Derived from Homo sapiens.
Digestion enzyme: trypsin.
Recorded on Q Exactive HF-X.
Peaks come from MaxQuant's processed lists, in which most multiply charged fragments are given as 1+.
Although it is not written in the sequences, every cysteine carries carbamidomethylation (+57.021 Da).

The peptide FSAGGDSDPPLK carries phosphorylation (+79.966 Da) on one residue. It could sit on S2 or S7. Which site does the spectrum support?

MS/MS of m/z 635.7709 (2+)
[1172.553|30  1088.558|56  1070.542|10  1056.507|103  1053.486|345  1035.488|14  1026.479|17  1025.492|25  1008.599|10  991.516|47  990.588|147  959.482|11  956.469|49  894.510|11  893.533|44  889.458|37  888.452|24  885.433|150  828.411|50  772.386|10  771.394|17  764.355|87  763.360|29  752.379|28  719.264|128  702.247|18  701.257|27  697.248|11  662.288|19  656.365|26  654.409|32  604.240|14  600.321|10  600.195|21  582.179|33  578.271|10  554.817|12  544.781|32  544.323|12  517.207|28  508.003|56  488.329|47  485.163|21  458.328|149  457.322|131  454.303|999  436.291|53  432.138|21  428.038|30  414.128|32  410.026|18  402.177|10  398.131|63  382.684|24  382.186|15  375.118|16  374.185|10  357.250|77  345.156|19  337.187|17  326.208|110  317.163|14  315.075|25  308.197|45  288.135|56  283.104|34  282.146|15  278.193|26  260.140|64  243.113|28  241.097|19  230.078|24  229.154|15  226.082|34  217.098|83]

S2 bears the modification, and the peptide is FS(ph)AGGDSDPPLK. The site that agrees with y8 at 828.411, y9 at 885.433 and y10 at 956.469 is S2 and not S7.

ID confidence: firm, 99%
Fragment assignments: [(357.25, "y3 +PLK"), (454.30, "y4 +P"), (656.37, "y6 +SD"), (771.39, "y7 +D"), (828.41, "y8 +G"), (885.43, "y9 +G"), (956.47, "y10 +A"), (315.08, "b2 +FS(ph)"), (436.29, "y4-H2O"), (1025.49, "y11-H3PO4"), (217.10, "b2-H3PO4"), (288.14, "b3-H3PO4"), (345.16, "b4-H3PO4"), (402.18, "b5-H3PO4"), (517.21, "b6-H3PO4"), (604.24, "b7-H3PO4"), (719.26, "b8-H3PO4"), (230.08, "internal-GGD"), (308.20, "internal-PPL"), (375.12, "internal-GDSD")]